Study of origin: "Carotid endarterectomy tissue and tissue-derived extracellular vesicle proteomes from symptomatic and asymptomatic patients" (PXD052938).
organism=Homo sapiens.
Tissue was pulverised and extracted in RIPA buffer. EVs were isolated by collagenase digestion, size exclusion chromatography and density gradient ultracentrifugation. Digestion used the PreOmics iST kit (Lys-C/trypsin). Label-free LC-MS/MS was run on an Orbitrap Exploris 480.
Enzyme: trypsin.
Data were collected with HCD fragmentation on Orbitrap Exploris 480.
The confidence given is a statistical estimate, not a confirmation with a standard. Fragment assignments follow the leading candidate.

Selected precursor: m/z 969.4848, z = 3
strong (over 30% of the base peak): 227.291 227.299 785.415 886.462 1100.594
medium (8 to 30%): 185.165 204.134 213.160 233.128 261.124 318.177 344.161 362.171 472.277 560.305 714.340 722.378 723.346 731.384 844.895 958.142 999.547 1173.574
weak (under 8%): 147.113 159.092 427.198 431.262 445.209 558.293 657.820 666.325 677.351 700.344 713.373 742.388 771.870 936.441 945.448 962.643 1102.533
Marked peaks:
mz,ion
886.462,y8+
785.415,y7+
1100.594,y10+
999.547,y9+
318.177,y3+
233.128,internal PY-CO
731.384,y13++
714.340,b13-H2O++
723.346,b13++
1173.574,b10+
344.161,internal PYT-H2O
722.378,y13-H2O++
185.165,a2+
261.124,internal PY
204.134,y2+
362.171,internal PYT
213.160,b2+
844.895,b15-NH3++
560.305,y5+
147.113,y1+
1102.533,b9+
431.262,y4+
771.870,b14++
666.325,b12++
742.388,b6+
945.448,b17-H2O++
677.351,internal PYTTIT
Proposed peptides:
1. IVQTYHVNM[+15.9949]AGTNPYTTITPQEINGK - 0.99
Modified residues: oxidation on M9 | Chemical formula: C127H200N34O42S | Monoisotopic mass: 2905.4280 Da | Mass error: +1.6 ppm | Explained intensity: 75% | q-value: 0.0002 | Protein: Alpha-actinin-1 (ACTN1, P12814) | Position in protein: 578-603 | Measured neutral mass: 2905.433 Da | Order not shown by the fragments: I1-V2, Q3-H6, V7-M9, G11-T12, Y15-T16, P20-Q21